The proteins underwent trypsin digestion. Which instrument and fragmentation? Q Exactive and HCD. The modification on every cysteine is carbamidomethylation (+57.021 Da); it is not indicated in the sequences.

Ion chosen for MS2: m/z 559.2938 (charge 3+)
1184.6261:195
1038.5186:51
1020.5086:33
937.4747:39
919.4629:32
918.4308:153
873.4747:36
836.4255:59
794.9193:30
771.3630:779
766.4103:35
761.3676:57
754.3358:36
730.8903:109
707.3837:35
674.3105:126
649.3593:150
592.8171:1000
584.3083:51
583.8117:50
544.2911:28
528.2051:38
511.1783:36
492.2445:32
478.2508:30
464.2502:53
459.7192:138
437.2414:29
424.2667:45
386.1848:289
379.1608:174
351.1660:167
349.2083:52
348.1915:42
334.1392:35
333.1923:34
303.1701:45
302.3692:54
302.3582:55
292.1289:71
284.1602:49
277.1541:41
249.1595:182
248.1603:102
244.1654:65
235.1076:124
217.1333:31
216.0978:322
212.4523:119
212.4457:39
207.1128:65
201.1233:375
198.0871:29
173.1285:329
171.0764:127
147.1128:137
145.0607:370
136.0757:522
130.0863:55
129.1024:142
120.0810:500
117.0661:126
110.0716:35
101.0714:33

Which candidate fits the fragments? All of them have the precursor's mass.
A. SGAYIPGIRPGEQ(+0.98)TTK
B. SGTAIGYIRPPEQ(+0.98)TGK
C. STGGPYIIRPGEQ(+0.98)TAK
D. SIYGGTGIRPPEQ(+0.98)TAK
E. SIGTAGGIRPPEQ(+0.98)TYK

(A)

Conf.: secure
Fragment assignments: y1 147.1128; y2 248.1603; y3 349.2083; y4 478.2508; y7 761.3676; y10^2 544.2911; y11 1184.6261; y11^2 592.8171; y12^2 649.3593; y13^2 730.8903; y14^2 766.4103; y15^2 794.9193; b2 145.0607; b3 216.0978; b4 379.1608; b5 492.2445; y1-H2O 129.1024; y1-NH3 130.0863; y11-H2O^2 583.8117; y11-NH3^2 584.3083; b3-H2O 198.0871; a2 117.0661; a4 351.1660; a5 464.2502; internal AY-CO 207.1128; internal AY 235.1076; internal YI-CO 249.1595; internal YI 277.1541; internal GAY 292.1289; internal AYI 348.1915; internal PGIR 424.2667; Imm-Y 136.0757